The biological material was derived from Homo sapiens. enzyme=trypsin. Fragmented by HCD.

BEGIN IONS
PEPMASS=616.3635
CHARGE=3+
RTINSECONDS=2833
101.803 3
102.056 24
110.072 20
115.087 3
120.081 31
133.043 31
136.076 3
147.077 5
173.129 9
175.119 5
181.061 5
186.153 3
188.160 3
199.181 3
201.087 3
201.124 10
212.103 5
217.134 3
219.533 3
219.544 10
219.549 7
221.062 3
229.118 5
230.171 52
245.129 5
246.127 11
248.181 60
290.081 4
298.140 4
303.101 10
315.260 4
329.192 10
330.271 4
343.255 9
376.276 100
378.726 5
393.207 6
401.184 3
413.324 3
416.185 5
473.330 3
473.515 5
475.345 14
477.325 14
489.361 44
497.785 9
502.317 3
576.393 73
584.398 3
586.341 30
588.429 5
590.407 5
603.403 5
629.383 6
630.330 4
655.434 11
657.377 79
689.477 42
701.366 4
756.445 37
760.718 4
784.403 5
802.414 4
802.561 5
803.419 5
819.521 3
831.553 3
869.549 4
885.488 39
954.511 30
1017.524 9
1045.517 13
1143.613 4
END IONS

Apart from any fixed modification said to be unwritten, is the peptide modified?
The answer is yes: a TMT 6/10/11-plex tag on the N-terminus, carbamidomethylation on C7 and a TMT 6/10/11-plex tag on K12.

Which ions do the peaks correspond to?
376.276: y1, 489.361: y2, 576.393: y3, 689.477: y4, 802.561: y5, 343.255: b1, 586.341: b3, 657.377: b4, 756.445: b5, 885.488: b6, 1045.517: b7, 315.260: a1, 629.383: a4, 1017.524: a7, 173.129: int. LS-28, 201.087: int. EA, 201.124: int. LS, 229.118: int. VE, 290.081: int. EC(cam), 102.056: immonium E, 133.043: immonium C(cam), 230.171: tag ion

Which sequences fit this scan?
(tmt)-INEAVEC(cam)LLSLK(tmt)
Posterior probability: 0.99

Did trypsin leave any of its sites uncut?
None.

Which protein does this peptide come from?
Bifunctional glutamate/proline--tRNA ligase (EPRS1, P07814), residues 850 to 861.